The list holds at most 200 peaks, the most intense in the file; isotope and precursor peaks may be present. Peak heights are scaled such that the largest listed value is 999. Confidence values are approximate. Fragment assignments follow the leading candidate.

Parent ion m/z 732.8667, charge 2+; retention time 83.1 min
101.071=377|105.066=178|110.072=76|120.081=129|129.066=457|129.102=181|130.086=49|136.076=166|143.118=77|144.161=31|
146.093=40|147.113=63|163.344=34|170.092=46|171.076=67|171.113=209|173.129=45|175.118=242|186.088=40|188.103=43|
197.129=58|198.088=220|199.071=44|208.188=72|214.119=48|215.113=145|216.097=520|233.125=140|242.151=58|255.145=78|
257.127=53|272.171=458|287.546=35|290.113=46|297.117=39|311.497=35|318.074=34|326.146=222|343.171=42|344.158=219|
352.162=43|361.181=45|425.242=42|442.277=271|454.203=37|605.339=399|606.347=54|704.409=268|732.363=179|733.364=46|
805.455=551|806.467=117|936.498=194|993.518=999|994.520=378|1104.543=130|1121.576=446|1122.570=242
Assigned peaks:
175.118  y1 +R
272.171  y2 +P
442.277  y4 +GL
605.339  y5 +Y
704.409  y6 +V
805.455  y7 +T
936.498  y8 +M
993.518  y9 +G
1121.576  y10 +Q
129.066  b2 +GA
216.097  b3 +S
344.158  b4 +Q
255.145  y2-NH3
1104.543  y10-NH3
198.088  b3-H2O
326.146  b4-H2O
454.203  b5-H2O
101.071  a2
188.103  a3
143.118  internal-GL-CO
171.113  internal-GL
186.088  internal-QG
136.076  imm. Y
606.347  y5 iso1
994.520  y9 iso1
1122.570  y10 iso1
Likeliest peptide: GASQQGMTVYGLPR
Confidence: 99%
Modifications: none
Elemental formula: C62H101N19O20S
Bond coverage: 11 of 13
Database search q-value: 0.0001
Source protein: Calponin (CNN1, A0A674GBG6)
Location: 252-265
Taxon: Taeniopygia guttata
Neutral mass: 1463.719 Da
Residues whose order the peaks leave open: G1-A2, G11-L12

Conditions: Taxonomy: Taeniopygia guttata. Gonads dounced in RIPA buffer, 150 µg protein run on NuPAGE gel, 4 molecular-weight fractions per sample, in-gel trypsin digestion, StageTip desalting; EASY-nLC 1200 C18 215-min gradient, Q Exactive HF Top20 DDA, MaxQuant LFQ. Sample conditions: run type: fraction series; extract: RIPA buffer protein extract, SDS-PAGE in-gel tryptic digest. The proteins were cleaved with trypsin. For these spectra the fragmentation method was HCD.